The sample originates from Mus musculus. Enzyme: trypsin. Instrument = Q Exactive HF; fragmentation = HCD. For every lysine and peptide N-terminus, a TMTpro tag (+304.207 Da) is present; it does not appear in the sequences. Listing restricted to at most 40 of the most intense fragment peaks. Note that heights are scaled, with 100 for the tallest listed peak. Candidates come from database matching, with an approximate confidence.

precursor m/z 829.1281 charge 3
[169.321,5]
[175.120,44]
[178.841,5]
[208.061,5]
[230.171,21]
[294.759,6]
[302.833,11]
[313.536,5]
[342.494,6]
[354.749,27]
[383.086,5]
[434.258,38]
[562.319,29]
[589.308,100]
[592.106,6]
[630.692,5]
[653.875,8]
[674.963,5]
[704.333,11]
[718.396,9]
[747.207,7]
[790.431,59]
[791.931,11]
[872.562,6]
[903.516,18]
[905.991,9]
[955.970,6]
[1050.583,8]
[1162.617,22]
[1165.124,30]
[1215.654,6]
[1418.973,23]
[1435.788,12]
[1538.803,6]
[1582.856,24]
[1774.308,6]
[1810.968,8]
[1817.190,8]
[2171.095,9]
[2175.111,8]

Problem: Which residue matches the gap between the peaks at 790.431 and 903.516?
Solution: For a gap of 113.085, the match is leucine or isoleucine (L/I), with residue mass 113.084.

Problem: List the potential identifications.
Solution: EQIDIFEGIKDSQAQR [99%]

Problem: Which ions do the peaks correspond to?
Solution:
* 175.120 = y1
* 589.308 = y5
* 704.333 = y6
* 653.875 = y9++
* 1435.788 = y10
* 718.396 = y10++
* 1582.856 = y11
* 791.931 = y11++
* 1810.968 = y13
* 905.991 = y13++
* 434.258 = b1
* 562.319 = b2
* 790.431 = b4
* 903.516 = b5
* 1050.583 = b6

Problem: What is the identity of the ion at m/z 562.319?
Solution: Ion: b2. m/z: 562.319. Corresponds to the first 2 residues (EQ), charge 1+.

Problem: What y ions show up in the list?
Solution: y1, y5, y6, y9, y10, y11 and y13.

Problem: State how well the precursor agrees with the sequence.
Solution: The error is +6.2 ppm relative to the theoretical m/z of 829.1229.